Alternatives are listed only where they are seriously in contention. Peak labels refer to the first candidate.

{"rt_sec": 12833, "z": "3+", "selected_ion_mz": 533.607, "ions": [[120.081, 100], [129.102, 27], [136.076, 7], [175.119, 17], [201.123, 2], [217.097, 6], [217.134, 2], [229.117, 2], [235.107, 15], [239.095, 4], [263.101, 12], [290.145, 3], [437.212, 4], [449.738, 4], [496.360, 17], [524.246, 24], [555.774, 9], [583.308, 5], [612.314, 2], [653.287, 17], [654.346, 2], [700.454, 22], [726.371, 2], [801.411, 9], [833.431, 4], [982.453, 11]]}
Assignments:
120.081 → immonium F
175.119 → y1
201.123 → internal DL-CO
229.117 → internal DL
235.107 → a2
263.101 → b2
290.145 → y2
437.212 → y3
524.246 → y4
555.774 → y9^2
612.314 → y10^2
653.287 → y5
726.371 → y12^2
833.431 → b7
982.453 → y8
Best match: FDLLKDTLESFDR (confidence 99%)
Modifications: none; Chemical formula: C72H111N17O24; Calculated mass: 1597.7988 Da; Bonds covered: 11 of 12; Protein: Glycosyltransferase family 2 protein (PP_4939, Q88D88); Protein positions: 19-31; Protein's organism: Pseudomonas putida; Observed mass: 1597.799 Da; Residues the ladder does not order: D6-T7

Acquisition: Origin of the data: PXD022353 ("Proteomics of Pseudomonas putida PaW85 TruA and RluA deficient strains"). The sample analysed here came from Pseudomonas putida KT2440. Digestion was done with trypsin. Instrument: LTQ Orbitrap XL.